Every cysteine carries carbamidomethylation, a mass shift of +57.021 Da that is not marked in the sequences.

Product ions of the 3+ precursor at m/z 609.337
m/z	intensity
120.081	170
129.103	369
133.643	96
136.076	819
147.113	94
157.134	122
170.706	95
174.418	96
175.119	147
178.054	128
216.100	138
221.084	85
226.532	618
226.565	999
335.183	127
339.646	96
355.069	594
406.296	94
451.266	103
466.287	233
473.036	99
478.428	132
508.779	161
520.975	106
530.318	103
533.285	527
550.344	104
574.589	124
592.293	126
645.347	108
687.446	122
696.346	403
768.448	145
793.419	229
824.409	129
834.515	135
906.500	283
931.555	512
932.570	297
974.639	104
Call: IHGGPAYQAPFAELVKK
Confidence: highly likely
Close rivals: n/a
Modified residues: none; Formula: C86H132N22O22; Calculated monoisotopic mass: 1824.9887 Da; Cleavages seen: 7 of 16; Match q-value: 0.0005; Protein match: NADH:flavin oxidoreductase/NADH oxidase N-terminal domain-containing protein (FOMPIDRAFT_43421, S8EJL0)
Ions assigned: Y immonium 136.076; b6+ 533.285; y8+ 931.555; b7+ 696.346; y1-H2O+ 129.103; y8++ 466.287; F immonium 120.081; y7+ 834.515; b8+ 824.409; y6+ 687.446; y1+ 147.113

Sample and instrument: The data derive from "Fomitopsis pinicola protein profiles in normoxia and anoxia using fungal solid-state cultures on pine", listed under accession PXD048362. Material from Fomitopsis pinicola was analysed. Proteolysis: trypsin. Acquisition instrument: Orbitrap Exploris 480.